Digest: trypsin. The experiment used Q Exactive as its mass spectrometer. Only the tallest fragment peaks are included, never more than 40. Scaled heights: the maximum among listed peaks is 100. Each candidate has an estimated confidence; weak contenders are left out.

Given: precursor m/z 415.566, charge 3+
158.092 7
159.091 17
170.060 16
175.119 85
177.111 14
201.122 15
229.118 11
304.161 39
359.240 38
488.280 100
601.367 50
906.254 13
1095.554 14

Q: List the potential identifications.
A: LDSTQVLEAIR - 0.99

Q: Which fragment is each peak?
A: 158.092 [y1-17] | 175.119 [y1] | 201.122 [a2] | 229.118 [b2] | 359.240 [y3] | 488.280 [y4] | 601.367 [y5]

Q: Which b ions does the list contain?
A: b2.

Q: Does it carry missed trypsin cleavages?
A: Count: 0.

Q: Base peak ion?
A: The peak at m/z 488.280 belongs to y4, i.e. the last 4 residues (EAIR), charge 1+.

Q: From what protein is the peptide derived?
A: Cation transporter (CAZ10_19680, A0A073A2Y9), residues 46 to 56.